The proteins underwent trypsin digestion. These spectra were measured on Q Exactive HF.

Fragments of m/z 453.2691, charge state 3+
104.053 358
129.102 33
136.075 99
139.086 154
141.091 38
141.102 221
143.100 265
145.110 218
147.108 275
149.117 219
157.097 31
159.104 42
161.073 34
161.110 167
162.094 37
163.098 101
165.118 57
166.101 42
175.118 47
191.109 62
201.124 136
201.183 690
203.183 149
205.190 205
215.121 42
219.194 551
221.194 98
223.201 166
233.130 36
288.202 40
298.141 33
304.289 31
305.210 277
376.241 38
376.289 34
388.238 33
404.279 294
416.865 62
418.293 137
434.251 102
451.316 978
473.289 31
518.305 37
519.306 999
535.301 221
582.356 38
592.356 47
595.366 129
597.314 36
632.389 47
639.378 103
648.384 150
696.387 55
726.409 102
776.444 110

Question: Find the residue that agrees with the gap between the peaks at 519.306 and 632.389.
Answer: The separation is 113.083, consistent with leucine or isoleucine (L/I) at residue mass 113.084.

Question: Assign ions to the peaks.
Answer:
451.316	y1
582.356	y2
639.378	y3
726.409	y4
404.279	b1
519.306	b2
632.389	b3
776.444	b5
376.289	a1
104.053	M immonium
305.210	whole tag

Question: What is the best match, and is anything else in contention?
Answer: (itraq8)-VDISGMK(itraq8) (almost certain, 99%)

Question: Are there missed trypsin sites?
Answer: Missed sites: 0.

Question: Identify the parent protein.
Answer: [histone H3]-trimethyl-L-lysine(4) demethylase (KDM5A, A0A3Q1F1Y9), residues 463 to 469 (other genes whose proteins hold it: 1).

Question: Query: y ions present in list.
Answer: y1, y2, y3 and y4.